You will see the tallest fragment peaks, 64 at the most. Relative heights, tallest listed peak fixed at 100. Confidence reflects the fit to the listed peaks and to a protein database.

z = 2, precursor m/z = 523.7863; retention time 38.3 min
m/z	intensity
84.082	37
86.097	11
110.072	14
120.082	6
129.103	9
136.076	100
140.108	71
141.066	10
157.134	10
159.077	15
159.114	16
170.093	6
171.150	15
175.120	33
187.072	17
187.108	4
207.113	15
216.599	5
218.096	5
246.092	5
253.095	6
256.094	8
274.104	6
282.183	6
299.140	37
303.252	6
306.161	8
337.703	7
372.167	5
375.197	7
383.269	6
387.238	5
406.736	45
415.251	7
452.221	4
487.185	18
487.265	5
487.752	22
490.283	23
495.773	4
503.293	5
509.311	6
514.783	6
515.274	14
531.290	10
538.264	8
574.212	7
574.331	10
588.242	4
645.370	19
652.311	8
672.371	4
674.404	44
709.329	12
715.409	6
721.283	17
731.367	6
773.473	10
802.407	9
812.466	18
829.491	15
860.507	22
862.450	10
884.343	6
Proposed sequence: GESVK[Propionyl]K[Propionyl]MR [0.90]
Molecular formula: C44H79N13O14S; Mass error: -0.9 ppm; Intensity explained: 24%; Bonds covered: 6 of 7; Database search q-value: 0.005; Protein match: Poly(rC)-binding protein 2 (PCBP2, Q15366); Location: 33-40; Organism: Homo sapiens; Neutral mass: 1045.558 Da; Order not shown by the fragments: G1-E2
Peak identities: 175.12 = y1, 306.16 = y2, 490.28 = y3, 674.40 = y4, 337.70 = y4++, 773.47 = y5, 387.24 = y5++, 860.51 = y6, 187.07 = b2, 274.10 = b3, 256.09 = b3-H2O, 159.08 = a2, 514.78 = parent-H2O++, 515.27 = parent-NH3++

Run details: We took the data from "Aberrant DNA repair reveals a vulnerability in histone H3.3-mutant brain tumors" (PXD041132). organism=Homo sapiens. Sample conditions: strain: U2OS; material: cells (histone gel bands from total extract). The enzyme used for digestion was trypsin. Spectra were acquired by HCD fragmentation; the instrument was Q Exactive HF.